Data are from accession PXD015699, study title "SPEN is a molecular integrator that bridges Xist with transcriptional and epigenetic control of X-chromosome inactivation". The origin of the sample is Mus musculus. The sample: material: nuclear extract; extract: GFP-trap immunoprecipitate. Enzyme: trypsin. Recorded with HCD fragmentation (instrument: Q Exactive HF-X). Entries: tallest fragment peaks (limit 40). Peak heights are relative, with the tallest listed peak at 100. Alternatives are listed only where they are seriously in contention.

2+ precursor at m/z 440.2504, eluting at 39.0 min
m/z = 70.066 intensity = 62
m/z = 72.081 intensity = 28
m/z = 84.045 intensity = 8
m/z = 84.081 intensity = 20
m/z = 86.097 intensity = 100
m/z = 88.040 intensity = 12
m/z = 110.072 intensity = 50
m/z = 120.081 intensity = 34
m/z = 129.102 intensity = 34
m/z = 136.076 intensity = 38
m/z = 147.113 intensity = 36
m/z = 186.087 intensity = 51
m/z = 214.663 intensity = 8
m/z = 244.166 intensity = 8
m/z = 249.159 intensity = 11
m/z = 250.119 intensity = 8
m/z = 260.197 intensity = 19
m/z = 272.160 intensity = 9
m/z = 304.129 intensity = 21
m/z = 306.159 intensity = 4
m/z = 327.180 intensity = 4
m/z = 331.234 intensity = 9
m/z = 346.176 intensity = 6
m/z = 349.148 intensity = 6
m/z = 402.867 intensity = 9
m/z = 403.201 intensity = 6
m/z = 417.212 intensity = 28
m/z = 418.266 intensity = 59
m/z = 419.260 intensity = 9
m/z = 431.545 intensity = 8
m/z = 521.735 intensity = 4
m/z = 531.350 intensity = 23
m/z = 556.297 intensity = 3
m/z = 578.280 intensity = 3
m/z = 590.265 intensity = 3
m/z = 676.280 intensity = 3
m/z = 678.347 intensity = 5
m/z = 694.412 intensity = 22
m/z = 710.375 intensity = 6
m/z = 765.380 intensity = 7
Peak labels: imm(K-17) at 84.08, imm(L/I) at 86.10, y1-18 at 129.10, imm(Y) at 136.08, y1 at 147.11, b2 at 186.09, y2 at 260.20, internal ISA at 272.16, y3 at 331.23, b3 at 349.15, y4 at 418.27, y5 at 531.35, y6 at 694.41
Candidate sequences:
#1 ANYISALK [99%]
Modifications: none
Elemental formula: C40H66N10O12
Calculated mass: 878.4862 Da
Precursor mass error: +0.1 ppm
Bond coverage: 6 of 7
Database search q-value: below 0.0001
Order not shown by the fragments: A1-N2